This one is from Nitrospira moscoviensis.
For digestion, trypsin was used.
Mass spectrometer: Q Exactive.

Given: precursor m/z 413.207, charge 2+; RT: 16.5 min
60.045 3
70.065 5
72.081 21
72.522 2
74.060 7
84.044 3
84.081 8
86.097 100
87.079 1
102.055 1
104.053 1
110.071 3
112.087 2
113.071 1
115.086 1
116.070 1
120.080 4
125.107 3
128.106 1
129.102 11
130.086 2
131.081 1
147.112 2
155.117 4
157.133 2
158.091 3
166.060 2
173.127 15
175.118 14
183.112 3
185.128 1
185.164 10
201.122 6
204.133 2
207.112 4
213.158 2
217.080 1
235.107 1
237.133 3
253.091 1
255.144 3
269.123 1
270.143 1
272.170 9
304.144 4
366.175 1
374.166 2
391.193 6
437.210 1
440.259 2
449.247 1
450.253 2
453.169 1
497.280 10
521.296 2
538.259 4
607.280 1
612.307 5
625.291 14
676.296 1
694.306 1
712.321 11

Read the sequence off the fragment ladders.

The neutral mass of the precursor (m/z 413.207, 2+) is 824.399 Da.

y ions in order from the C-terminus, measured from water plus a proton (19.018):
y1 175.118: +156.100 = R
y3 391.193: +216.075 = a gap (could be C + L/I, or D + T, or E + S, in either order)
y4 538.259: +147.066 = F
y5 625.291: +87.032 = S
y6 712.321: +87.030 = S
Delta mass, final y ion to intact peptide (MH+): 113.09 = L/I

Putting the steps together: LSSF[216.075]R. This is not a full sequence. Read L as L or I.

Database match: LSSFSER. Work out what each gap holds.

Gap 216.075 -> SE (216.075)
Calculated mass 824.403 Da; observed 824.399 Da.

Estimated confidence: firm, 99%
Fragment matches: 60.045 is S immonium, 84.044 is E-H2O immonium, 86.097 is L/I immonium, 102.055 is E immonium, 112.087 is R-NH3 immonium, 120.080 is F immonium, 158.091 is y1-NH3, 173.127 is a2, 175.118 is y1, 183.112 is b2-H2O, 201.122 is b2, 207.112 is int(SF-CO), 217.080 is int(SE), 235.107 is int(SF), 270.143 is b3-H2O, 304.144 is y5-H2O++, 374.166 is y3-NH3, 391.193 is y3, 538.259 is y4, 607.280 is y5-H2O, 625.291 is y5, 694.306 is y6-H2O, 712.321 is y6